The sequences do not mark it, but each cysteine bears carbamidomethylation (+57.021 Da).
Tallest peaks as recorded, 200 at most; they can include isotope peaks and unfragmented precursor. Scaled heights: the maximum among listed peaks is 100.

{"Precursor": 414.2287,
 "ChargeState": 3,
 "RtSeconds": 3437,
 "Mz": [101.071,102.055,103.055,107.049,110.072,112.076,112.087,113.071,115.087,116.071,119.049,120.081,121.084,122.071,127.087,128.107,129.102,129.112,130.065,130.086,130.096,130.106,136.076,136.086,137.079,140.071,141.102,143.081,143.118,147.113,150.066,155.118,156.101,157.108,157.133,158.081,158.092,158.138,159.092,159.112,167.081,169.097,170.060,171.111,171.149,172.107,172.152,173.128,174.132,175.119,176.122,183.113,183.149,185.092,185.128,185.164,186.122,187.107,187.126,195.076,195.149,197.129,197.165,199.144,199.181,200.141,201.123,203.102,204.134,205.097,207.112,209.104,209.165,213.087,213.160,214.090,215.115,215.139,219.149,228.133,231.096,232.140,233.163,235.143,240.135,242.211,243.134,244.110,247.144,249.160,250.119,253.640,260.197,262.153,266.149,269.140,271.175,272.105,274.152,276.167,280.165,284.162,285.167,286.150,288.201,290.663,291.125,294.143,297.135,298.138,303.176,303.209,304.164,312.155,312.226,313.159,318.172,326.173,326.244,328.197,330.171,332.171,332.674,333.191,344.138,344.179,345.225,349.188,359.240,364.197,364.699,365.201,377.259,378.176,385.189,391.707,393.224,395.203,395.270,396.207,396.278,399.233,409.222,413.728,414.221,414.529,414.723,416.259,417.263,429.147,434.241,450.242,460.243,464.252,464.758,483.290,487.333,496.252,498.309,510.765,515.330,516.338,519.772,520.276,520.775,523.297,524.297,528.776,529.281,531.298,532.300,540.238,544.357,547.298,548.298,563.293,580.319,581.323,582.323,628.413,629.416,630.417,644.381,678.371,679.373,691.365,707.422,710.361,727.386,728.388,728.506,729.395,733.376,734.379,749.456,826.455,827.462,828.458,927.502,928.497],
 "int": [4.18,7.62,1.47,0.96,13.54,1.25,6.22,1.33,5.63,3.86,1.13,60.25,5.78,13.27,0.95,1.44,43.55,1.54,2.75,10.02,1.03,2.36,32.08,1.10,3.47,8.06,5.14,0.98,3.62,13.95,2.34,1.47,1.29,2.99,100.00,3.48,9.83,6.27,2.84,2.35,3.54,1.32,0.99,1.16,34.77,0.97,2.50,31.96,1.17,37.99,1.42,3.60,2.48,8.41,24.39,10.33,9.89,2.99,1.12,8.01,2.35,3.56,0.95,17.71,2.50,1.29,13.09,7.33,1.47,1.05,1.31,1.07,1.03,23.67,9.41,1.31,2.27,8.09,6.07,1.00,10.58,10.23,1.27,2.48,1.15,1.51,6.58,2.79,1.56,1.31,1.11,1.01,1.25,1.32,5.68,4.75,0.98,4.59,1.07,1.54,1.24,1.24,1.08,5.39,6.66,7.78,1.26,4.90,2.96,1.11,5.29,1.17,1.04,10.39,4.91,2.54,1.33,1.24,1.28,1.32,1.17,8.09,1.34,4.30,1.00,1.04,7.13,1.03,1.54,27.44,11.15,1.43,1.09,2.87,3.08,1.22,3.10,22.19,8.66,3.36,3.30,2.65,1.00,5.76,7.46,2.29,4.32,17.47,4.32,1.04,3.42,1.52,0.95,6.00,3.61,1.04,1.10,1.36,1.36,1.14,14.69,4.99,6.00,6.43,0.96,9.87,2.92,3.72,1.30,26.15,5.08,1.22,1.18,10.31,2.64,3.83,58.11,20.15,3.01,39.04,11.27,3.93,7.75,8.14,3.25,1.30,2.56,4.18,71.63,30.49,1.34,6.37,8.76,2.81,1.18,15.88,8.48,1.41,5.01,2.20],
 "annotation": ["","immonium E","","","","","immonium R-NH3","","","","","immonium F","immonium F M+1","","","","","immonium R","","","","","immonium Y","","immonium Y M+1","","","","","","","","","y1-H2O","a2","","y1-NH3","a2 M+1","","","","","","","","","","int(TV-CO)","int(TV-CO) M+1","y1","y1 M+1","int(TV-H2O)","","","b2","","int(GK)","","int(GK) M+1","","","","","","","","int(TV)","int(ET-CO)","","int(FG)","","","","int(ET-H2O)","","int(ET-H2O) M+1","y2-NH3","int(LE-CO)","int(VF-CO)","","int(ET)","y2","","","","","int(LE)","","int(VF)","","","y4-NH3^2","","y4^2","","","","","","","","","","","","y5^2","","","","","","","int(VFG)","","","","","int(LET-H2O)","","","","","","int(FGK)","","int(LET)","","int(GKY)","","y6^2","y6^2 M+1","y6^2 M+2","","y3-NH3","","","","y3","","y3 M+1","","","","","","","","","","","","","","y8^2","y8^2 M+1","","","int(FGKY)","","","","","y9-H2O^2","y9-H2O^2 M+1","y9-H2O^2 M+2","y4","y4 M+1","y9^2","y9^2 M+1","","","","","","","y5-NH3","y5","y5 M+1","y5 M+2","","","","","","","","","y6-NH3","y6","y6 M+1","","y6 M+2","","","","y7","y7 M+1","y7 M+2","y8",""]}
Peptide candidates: {"ALETVFGKYGR": "very strong"}
Chemical formula: C57H89N15O16
Calculated monoisotopic mass: 1239.6612 Da
Bond coverage: 9 of 10
Protein: RNA binding motif protein, X-linked-like-1 (RBMXL1, Q96E39)
Protein positions: 23-33
Species: Homo sapiens
Precursor neutral mass: 1239.664 Da
Residues the ladder does not order: A1-L2

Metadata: The sample under study is from Homo sapiens. The sample: material: peripheral blood mononuclear cells; treatment: untreated control; extract: nuclear proteins; method: Q Exactive LC-MS/MS. Proteolysis was carried out with trypsin. The data were collected using HCD fragmentation.